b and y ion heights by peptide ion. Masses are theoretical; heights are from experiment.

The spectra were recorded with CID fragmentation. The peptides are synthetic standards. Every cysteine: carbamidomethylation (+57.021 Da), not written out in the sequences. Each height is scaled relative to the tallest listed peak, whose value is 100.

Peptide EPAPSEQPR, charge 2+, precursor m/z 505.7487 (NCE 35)
175.119	4	y1
227.103	1	b2
265.140	1	y4++
272.172	51	y2
298.140	3	b3
308.656	1	y5++
357.182	100	y6++
392.701	43	y7++
395.193	1	b4
400.230	28	y3
441.227	1	y8++
482.225	2	b5
529.273	11	y4
611.267	1	b6
616.305	11	y5
713.358	11	y6
739.326	1	b7
784.395	2	y7
836.378	1	b8
881.448	1	y8

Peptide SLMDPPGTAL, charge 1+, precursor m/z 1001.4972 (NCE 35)
304.187	1	y3
332.164	1	b3
361.208	1	y4
447.191	1	b4
458.261	8	y5
544.244	1	b5
555.314	100	y6
641.296	1	b6
670.341	15	y7
698.318	4	b7
799.365	48	b8
801.381	5	y8
870.403	47	b9
914.465	1	y9

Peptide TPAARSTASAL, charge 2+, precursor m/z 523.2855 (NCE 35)
199.108	5	b2
203.139	14	y2
249.145	1	b5++
270.145	6	b3
290.171	8	y3
341.182	5	b4
343.185	2	b7++
361.208	5	y4
378.704	5	b8++
422.220	29	b9++
424.235	6	y9++
457.738	100	b10++
462.256	2	y5
472.762	45	y10++
497.283	10	b5
549.288	2	y6
584.315	6	b6
685.363	14	b7
705.389	11	y7
756.400	32	b8
776.426	12	y8
843.432	27	b9
847.463	22	y9
914.469	26	b10
944.516	1	y10

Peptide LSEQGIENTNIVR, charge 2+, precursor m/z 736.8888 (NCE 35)
274.187	13	y2
330.166	2	b3
387.271	7	y3
423.227	1	y7++
458.225	10	b4
501.314	41	y4
508.280	2	y9++
515.246	7	b5
572.309	19	y10++
602.362	17	y5
628.330	26	b6
636.831	15	y11++
680.347	26	y12++
716.405	62	y6
757.373	53	b7
845.448	100	y7
871.416	5	b8
958.532	17	y8
972.463	11	b9
1015.553	59	y9
1086.506	5	b10
1143.612	13	y10
1199.590	12	b11
1272.654	2	y11
1298.659	13	b12
1359.686	1	y12

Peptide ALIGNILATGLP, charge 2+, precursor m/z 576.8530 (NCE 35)
185.128	1	b2
229.155	1	y2
286.176	2	y3
298.213	1	b3
355.234	1	b4
387.224	5	y4
458.261	8	y5
469.277	3	b5
571.345	1	y6
582.361	3	b6
684.429	3	y7
695.445	6	b7
766.482	6	b8
798.472	1	y8
855.493	3	y9
867.530	9	b9
924.551	14	b10
968.578	2	y10
1037.635	100	b11
1081.662	1	y11

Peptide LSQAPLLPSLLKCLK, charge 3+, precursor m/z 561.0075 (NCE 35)
201.123	6	b2
210.617	1	y3++
260.197	2	y2
329.182	4	b3
331.207	1	y5++
400.219	13	b4
420.228	1	y3
431.265	2	y7++
479.791	7	y8++
497.272	2	b5
536.333	6	y9++
548.323	2	y4
592.875	2	y10++
610.356	2	b6
631.398	2	b12++
641.402	100	y11++
661.407	2	y5
676.920	62	y12++
711.413	5	b13++
723.440	3	b7
740.950	73	y13++
774.491	2	y6
784.466	32	y14++
820.493	1	b8
861.523	2	y7
907.525	1	b9
958.575	2	y8
1071.659	1	y9
1133.693	1	b11
1261.788	1	b12
1281.796	1	y11

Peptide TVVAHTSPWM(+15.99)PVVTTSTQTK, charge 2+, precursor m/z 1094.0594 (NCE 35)
371.229	1	b4
376.219	1	y3
477.267	5	y4
508.288	18	b5
563.771	3	b10++
564.299	12	y5
609.336	24	b6
612.298	1	b11++
665.346	12	y6
696.367	32	b7
711.366	2	b13++
746.379	2	y13++
766.394	43	y7
789.895	1	y14++
793.420	5	b8
812.414	2	b15++
840.419	1	y15++
865.463	18	y8
906.453	2	b17++
908.949	42	y16++
944.467	35	y17++
964.531	4	y9
970.483	3	b18++
979.500	20	b9
994.001	16	y18++
1021.007	4	b19++
1126.535	33	b10
1208.619	11	y11
1322.656	12	b12
1394.698	5	y12
1421.725	32	b13
1491.751	100	y13
1522.772	7	b14
1578.783	50	y14
1623.820	5	b15
1679.831	33	y15
1710.852	3	b16
1811.900	1	b17
1816.890	4	y16
1887.927	1	y17